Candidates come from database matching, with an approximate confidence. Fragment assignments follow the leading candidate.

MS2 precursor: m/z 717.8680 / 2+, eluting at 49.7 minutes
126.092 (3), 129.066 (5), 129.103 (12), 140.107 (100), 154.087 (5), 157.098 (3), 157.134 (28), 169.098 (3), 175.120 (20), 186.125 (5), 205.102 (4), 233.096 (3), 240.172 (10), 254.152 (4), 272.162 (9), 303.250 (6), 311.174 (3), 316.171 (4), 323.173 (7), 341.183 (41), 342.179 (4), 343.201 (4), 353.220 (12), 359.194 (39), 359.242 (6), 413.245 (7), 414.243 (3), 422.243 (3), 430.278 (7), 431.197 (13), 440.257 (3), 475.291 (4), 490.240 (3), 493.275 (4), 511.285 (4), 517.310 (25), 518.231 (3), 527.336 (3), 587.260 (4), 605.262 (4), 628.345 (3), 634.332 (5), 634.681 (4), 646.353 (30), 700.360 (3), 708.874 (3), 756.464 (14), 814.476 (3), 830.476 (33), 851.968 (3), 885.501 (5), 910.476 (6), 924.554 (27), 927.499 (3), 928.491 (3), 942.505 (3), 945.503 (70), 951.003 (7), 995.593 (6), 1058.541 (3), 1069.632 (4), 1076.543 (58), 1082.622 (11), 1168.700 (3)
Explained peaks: 175.120 (y1); 254.152 (int. SK(+56.03)-H2O); 272.162 (int. SK(+56.03)); 316.171 (int. K(+56.03)M); 341.183 (b3-H2O); 343.201 (int. SAK(+56.03)); 359.194 (b3); 359.242 (y2); 430.278 (y3); 431.197 (int. K(+56.03)MD); 490.240 (b4); 517.310 (y4); 518.231 (int. SK(+56.03)MD); 605.262 (b5); 628.345 (y5-H2O); 646.353 (y5); 700.360 (y6-NH3); 830.476 (y7); 927.499 (y8-H2O); 945.503 (y8); 1058.541 (y9-H2O); 1076.543 (y9)
Sequence: SSK(+56.03)MDLAESAK(+56.03)R
Estimated confidence: 0.90
Modifications: propionylation on K3 and propionylation on K11
Precursor mass error: +2.1 ppm
Protein match: Elongator complex protein 4 (ELP4, Q96EB1)
Residues: 396-407
Protein's organism: Homo sapiens
Neutral mass: 1433.721 Da
Residues whose order the peaks leave open: S1-K3, L6-A7

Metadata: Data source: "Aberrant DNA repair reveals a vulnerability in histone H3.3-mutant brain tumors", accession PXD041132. Organism: Homo sapiens. Proteins were digested with trypsin. Mass spectrometer Q Exactive HF, fragmentation HCD.